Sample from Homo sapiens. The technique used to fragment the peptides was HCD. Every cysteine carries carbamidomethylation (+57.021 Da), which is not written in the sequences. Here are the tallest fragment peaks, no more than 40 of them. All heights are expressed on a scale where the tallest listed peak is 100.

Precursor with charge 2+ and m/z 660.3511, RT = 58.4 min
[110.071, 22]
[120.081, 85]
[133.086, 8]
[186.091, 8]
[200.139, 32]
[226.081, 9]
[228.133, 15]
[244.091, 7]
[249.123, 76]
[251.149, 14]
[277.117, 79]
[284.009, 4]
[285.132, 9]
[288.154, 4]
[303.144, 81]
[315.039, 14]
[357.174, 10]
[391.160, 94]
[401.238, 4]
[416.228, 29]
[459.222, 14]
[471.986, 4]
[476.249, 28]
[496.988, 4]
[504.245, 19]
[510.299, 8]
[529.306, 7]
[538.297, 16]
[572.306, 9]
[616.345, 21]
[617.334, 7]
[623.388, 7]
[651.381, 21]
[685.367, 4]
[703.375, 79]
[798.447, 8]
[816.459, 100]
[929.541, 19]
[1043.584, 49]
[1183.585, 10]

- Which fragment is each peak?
  303.144 = y2; 416.228 = y3; 529.306 = y4; 616.345 = y5; 703.375 = y6; 816.459 = y7; 929.541 = y8; 1043.584 = y9; 277.117 = b2; 391.160 = b3; 504.245 = b4; 285.132 = y2-H2O; 685.367 = y6-H2O; 798.447 = y7-H2O; 249.123 = a2; 476.249 = a4; 200.139 = int NI-CO; 226.081 = int EN-H2O; 228.133 = int NI; 244.091 = int EN; 251.149 = int LH; 288.154 = int LSS; 357.174 = int ENI; 401.238 = int ILSS; 110.071 = immonium H; 120.081 = immonium F

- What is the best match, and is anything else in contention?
  FENILSSILHF (0.99)